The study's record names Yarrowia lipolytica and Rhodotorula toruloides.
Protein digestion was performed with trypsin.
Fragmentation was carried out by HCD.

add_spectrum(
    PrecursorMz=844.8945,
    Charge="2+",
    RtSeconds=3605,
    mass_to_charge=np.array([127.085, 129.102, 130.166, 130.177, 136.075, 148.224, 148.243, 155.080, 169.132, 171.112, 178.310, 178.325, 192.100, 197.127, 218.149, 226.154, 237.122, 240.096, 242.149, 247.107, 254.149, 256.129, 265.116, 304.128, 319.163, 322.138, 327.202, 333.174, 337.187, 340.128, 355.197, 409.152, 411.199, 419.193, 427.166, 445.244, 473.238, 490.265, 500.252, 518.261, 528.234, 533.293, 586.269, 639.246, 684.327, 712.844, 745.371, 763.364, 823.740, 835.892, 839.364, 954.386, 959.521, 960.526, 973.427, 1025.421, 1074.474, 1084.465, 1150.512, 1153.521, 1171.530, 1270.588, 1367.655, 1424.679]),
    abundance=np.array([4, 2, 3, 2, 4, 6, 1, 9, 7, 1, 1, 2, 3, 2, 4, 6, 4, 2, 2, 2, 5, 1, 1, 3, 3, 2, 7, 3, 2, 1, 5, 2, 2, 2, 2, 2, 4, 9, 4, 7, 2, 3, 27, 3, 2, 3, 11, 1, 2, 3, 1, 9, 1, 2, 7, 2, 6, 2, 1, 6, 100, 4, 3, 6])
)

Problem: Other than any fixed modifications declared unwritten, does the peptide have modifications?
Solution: Yep: N-ethylmaleimide on C8.

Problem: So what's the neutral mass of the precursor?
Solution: The expression (m/z − 1.00728) × 2 evaluates to 1687.774 Da.

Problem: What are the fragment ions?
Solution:
m/z 218.149: y2 +AK
m/z 333.174: y3 +D
m/z 533.293: y5 +SL
m/z 745.371: y7 +PD
m/z 973.427: y8 +C[Nethylmaleimide]
m/z 1074.474: y9 +T
m/z 1171.530: y10 +P
m/z 586.269: y10++
m/z 1270.588: y11 +V
m/z 1367.655: y12 +P
m/z 684.327: y12++
m/z 1424.679: y13 +G
m/z 712.844: y13++
m/z 763.364: y14++ +T
m/z 265.116: b2 +YT
m/z 322.138: b3 +G
m/z 419.193: b4 +P
m/z 518.261: b5 +V
m/z 129.102: y1-H2O
m/z 1153.521: y10-H2O
m/z 247.107: b2-H2O
m/z 304.128: b3-H2O
m/z 500.252: b5-H2O
m/z 237.122: a2
m/z 490.265: a5
m/z 835.892: precursor-H2O++
m/z 127.085: int. GP-CO
m/z 155.080: int. GP
m/z 169.132: int. PV-CO
m/z 197.127: int. PV
m/z 254.149: int. GPV
m/z 256.129: int. TGP
m/z 355.197: int. TGPV
m/z 409.152: int. PTC[Nethylmaleimide]-H2O
m/z 427.166: int. PTC[Nethylmaleimide]
m/z 639.246: int. PTC[Nethylmaleimide]PD
m/z 136.075: immonium Y

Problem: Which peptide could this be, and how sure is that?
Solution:
1. YTGPVPTC[Nethylmaleimide]PDSLDAK (prob. 99%)

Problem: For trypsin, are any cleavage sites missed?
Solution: The peptide contains none.

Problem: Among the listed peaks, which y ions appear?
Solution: y2, y3, y5, y7, y8, y9, y10, y11, y12, y13 and y14.